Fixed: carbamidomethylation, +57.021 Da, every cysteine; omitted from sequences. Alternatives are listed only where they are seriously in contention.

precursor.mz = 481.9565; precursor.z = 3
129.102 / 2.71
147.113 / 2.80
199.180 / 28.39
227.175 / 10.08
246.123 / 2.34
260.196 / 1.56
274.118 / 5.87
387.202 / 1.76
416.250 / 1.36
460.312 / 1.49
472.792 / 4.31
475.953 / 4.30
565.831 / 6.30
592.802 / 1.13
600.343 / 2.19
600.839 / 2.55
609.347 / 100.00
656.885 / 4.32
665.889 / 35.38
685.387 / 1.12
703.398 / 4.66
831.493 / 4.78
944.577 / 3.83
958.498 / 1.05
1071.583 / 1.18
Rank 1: LLSWIKNESLLK (confidence 99%)
Modified residues: none
Neutral mass: 1442.848 Da
Fragment annotation:
  609.35 y10++
  665.89 y11++
  199.18 a2
  227.18 b2
  565.83 y9++
  274.12 internal-SW
  831.49 y7
  703.40 y6
  656.89 y11-H2O++
  472.79 y8++
  475.95 p-H2O+++
  944.58 y8
  147.11 y1
  129.10 y1-H2O
  600.84 y10-NH3++
  246.12 internal-SW-CO
  600.34 y10-H2O++
  387.20 internal-LSW
  260.20 y2
  460.31 y4
  416.25 y7++
  1071.58 b9
  685.39 y6-H2O

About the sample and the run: MS/MS fragmentation: HCD. No biological sample was used; the peptides were synthesised.